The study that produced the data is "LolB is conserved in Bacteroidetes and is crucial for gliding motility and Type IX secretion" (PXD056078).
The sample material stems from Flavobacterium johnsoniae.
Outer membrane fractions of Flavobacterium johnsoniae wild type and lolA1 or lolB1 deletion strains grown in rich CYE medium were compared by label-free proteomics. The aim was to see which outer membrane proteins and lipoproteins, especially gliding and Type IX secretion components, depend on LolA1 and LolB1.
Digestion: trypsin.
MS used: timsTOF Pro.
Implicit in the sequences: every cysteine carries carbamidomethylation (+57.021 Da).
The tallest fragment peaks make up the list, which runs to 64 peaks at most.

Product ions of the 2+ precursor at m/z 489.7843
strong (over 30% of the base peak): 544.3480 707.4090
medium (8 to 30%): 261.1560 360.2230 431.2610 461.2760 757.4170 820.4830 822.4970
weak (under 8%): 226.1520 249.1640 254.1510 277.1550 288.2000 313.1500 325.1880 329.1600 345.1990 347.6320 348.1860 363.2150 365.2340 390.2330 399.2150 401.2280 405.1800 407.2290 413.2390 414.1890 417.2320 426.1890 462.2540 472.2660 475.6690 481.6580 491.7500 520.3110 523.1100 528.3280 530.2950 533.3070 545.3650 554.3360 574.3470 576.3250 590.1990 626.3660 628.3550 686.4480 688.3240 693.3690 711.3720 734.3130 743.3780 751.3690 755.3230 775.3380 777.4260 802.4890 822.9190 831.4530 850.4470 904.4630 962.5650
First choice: GTLYLAVNK
P(correct): 0.99
Alternative assignments: none close
Elemental formula: C45H75N11O13
Theoretical neutral mass: 977.5546 Da
Intensity explained: 57%
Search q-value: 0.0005
Species: Flavobacterium johnsoniae
Neutral mass: 977.554 Da
Fragment assignments:
707.4090  y6
544.3480  y5
820.4830  y7
431.2610  y4
360.2230  y3
461.2760  y8++
261.1560  y2
254.1510  b3-H2O
277.1550  internal-LY
530.2950  b5-H2O